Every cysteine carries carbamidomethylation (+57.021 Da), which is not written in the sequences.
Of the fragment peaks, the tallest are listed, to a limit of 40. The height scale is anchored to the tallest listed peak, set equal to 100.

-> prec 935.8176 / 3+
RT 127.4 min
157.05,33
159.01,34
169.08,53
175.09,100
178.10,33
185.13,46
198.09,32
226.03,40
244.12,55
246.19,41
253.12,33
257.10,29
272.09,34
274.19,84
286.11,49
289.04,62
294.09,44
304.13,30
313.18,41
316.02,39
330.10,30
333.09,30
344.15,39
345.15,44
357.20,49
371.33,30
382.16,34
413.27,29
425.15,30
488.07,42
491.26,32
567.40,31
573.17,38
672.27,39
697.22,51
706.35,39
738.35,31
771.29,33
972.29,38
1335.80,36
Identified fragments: 157.05 -> y(1)-18, 175.09 -> y(1), 246.19 -> a(2), 257.10 -> y(2)-17 or b(2)-17, 274.19 -> y(2), 345.15 -> y(3), 697.22 -> y(18)^3
Assignment: LCQMAINELRLETGNESLQFIAVR (prob. 55%); something unlisted (prob. 45%)

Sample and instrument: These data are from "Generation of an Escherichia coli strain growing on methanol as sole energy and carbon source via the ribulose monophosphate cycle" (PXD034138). This sample is of Escherichia coli origin. Enzyme used for proteolysis: trypsin. The instrument was Orbitrap Fusion Lumos. Fragment masses are of low resolution, good to about 0.5 m/z.